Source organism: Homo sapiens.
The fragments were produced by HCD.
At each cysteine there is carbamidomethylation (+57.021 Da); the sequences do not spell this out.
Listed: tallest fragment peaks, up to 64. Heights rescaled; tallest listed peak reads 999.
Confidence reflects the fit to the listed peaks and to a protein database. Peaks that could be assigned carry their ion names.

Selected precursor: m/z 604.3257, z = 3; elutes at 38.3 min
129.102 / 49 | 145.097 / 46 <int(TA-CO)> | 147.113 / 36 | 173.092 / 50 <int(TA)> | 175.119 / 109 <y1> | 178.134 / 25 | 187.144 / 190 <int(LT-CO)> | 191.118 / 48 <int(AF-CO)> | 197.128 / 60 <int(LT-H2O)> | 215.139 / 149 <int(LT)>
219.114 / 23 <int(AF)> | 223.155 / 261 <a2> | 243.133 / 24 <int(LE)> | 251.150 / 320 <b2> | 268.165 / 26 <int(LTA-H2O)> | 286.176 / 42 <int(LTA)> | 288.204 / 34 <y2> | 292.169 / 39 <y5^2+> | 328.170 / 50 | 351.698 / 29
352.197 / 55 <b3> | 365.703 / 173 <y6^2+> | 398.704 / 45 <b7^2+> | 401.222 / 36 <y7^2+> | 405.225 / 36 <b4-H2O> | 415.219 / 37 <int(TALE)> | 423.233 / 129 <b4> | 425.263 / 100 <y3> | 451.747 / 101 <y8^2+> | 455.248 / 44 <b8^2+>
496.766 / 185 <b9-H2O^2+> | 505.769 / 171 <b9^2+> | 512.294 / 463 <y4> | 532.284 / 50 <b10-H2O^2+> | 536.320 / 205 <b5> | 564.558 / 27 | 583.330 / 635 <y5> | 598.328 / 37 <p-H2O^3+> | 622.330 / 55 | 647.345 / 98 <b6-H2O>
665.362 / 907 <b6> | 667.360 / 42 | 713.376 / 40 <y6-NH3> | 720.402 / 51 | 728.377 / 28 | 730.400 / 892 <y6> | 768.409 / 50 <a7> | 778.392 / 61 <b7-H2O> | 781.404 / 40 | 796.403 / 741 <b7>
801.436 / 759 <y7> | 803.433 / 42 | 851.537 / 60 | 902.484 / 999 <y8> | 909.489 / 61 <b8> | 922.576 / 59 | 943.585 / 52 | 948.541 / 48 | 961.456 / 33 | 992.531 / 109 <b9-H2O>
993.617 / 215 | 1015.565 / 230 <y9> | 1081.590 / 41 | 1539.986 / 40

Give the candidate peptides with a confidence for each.
HLTALEMLTAFASHIR
Probability: 0.99

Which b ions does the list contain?
b2, b3, b4, b5, b6, b7, b8 and b9.